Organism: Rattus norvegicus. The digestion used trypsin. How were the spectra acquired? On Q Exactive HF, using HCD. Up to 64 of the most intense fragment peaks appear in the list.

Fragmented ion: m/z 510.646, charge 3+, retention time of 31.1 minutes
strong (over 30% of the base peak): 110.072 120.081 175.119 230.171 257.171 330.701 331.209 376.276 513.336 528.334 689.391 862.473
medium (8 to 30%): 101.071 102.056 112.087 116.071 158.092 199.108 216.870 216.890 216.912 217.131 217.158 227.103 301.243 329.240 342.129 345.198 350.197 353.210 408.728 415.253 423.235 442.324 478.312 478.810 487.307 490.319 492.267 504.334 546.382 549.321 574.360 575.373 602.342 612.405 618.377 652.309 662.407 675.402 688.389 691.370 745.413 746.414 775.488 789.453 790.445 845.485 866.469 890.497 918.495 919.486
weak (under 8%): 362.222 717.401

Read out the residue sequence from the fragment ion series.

With m/z 510.646 and charge 3+, the precursor has a neutral mass of 1528.916 Da.

y series, read from the C-terminus, starting from water plus a proton (19.018):
y1 376.276: +357.258 = K(+229.16)
y2 490.319: +114.043 = N
y3 618.377: +128.058 = Q
Difference between MH+ and the last y ion: 911.55 = an unread stretch

The b ladder begins at 1.007 (a proton) and is read from the N-terminus:
b1 329.240: +328.233 = V with the terminal +229.16
b3 549.321: +220.081 = a gap consistent with G + Y
b4 662.407: +113.086 = L/I
b5 775.488: +113.081 = L/I

b 775.488 plus y 618.377 differs from the neutral mass plus two protons by 137.07 = H

Combined: (tmt)-V[220.081]LLHQNK(tmt). These steps give only the mass of each gap. L stands for leucine or isoleucine, which have the same mass.

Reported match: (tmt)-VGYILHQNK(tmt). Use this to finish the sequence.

220.081: GY, 220.085 by calculation
Whole peptide: calculated 1528.913 Da, measured 1528.916.

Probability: 99%
Ion assignments: y1 = 376.276; cleaved tag = 230.171; immonium H = 110.072; b1 = 329.240; b4 = 662.407; a1 = 301.243; b5 = 775.488; b3 = 549.321; y3 = 618.377; y2 = 490.319; immonium Q = 101.071
Probably co-isolated: (tmt)-GGALFGGEVHK(tmt) (3+), giving b3 = 415.253; y2 = 513.336; b4 = 528.334; y3 = 612.405; b5 = 675.402